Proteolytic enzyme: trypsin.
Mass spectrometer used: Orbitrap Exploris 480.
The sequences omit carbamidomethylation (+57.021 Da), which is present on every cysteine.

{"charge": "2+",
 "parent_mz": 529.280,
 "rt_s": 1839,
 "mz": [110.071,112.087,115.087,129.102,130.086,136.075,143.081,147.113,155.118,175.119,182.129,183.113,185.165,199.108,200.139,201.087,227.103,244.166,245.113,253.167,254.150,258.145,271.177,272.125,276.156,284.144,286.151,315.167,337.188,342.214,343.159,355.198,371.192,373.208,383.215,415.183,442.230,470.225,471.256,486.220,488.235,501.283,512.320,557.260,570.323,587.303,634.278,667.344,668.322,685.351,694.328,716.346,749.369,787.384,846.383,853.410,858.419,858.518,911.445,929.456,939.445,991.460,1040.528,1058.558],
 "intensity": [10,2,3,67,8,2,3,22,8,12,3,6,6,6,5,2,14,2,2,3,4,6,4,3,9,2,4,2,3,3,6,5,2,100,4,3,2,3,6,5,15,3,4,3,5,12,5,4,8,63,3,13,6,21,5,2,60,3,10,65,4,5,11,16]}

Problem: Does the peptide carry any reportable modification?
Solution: The answer is no.

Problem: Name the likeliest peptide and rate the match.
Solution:
  KAAAEVDPEK (secure, 99%)

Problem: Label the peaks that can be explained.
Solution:
115.087 int(AA-CO)
129.102 y1-H2O
130.086 y1-NH3
143.081 int(AA)
147.113 y1
182.129 b2-H2O
183.113 b2-NH3
199.108 int(PE-CO)
200.139 b2
201.087 int(AE)
227.103 int(PE)
253.167 b3-H2O
254.150 b3-NH3
258.145 y2-H2O
271.177 b3
272.125 int(AAE)
276.156 y2
342.214 b4
343.159 int(AAAE)
355.198 y3-H2O
371.192 int(AAEV)
373.208 y3
415.183 int(AEVD)
470.225 y4-H2O
471.256 b5
488.235 y4
570.323 b6
587.303 y5
667.344 b7-H2O
668.322 b7-NH3
685.351 b7
716.346 y6
787.384 y7
858.419 y8
911.445 b9
929.456 y9

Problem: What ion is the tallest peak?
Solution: What appears at m/z 373.208 is y3, namely the last 3 residues (PEK), charge 1+.